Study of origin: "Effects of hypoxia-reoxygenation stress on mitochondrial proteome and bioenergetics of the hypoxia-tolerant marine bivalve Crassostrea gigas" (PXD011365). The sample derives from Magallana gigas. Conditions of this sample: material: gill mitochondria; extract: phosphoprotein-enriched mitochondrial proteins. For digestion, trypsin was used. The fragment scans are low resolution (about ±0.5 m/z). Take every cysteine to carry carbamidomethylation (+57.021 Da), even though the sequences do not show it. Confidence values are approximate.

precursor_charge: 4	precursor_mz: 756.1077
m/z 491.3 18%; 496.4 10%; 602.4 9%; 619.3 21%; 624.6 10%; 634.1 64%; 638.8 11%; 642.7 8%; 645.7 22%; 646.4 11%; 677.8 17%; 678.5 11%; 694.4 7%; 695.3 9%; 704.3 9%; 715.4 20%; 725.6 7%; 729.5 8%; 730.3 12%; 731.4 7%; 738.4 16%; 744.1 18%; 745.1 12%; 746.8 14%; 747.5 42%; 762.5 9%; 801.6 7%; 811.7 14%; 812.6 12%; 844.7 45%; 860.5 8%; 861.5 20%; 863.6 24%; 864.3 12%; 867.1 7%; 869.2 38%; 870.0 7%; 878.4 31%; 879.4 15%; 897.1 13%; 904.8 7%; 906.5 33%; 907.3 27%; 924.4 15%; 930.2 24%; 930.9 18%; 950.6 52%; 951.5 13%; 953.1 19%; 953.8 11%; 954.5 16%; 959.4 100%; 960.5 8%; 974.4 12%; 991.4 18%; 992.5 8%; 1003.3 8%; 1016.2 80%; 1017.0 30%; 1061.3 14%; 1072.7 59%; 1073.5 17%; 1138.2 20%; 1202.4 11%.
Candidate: KYEYNGPRDETGIVNYMIMQQGEASK
How sure: 99%
Elemental formula: C130H201N35O44S2
Calculated monoisotopic mass: 3020.4008 Da
Error: +0.3 ppm
Matched intensity: 40%
Bond coverage: 9 of 25
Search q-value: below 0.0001
Observed mass: 3020.402 Da
Order not fixed by the main ion series: K1-I13, V14-N15, G22-E23, A24-K26
Fragment assignments: 491.3 -> y5, 619.3 -> y6, 747.5 -> y7, 878.4 -> y8, 762.5 -> b13 2+, 869.2 -> b15 2+, 634.1 -> b16 3+, 1016.2 -> b17 2+, 1072.7 -> b18 2+, 1138.2 -> b19 2+, 1202.4 -> b20 2+, 844.7 -> b21 3+, 906.5 -> b23 3+, 974.4 -> y9-NH3, 991.4 -> y9 or b8-NH3, 879.4 -> y8 13C